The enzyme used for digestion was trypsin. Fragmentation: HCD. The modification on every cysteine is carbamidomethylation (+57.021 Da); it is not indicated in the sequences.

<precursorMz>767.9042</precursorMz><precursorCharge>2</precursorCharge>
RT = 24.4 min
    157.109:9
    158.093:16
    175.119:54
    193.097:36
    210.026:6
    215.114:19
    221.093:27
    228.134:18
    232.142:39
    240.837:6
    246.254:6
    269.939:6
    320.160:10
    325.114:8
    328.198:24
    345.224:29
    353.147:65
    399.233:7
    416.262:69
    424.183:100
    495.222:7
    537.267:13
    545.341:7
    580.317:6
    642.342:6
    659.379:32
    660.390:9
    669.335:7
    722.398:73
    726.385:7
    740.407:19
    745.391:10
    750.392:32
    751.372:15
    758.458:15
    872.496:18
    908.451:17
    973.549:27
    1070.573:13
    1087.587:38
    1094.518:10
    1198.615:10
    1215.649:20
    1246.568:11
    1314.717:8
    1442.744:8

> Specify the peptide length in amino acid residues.
14 amino acid residues.

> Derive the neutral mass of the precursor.
It is 1533.794 Da, since (m/z − 1.00728) × 2 gives that value.

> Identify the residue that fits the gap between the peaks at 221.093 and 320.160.
gap=99.067; residue=valine (V); residue mass=99.068

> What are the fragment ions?
y1-H2O	157.109
y1-NH3	158.093
y1	175.119
a2	193.097
y2-NH3	215.114
b2	221.093
internal-VQ	228.134
y2	232.142
b3	320.160
y3-NH3	328.198
y3	345.224
y5	545.341
y6	659.379
y7	758.458
y8	872.496
y9	973.549
y10-NH3	1070.573
y10	1087.587
y11-NH3	1198.615
y11	1215.649
y12	1314.717

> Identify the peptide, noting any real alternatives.
GYVQNTNVNTVIGR, near certain

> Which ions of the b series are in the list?
b2 and b3.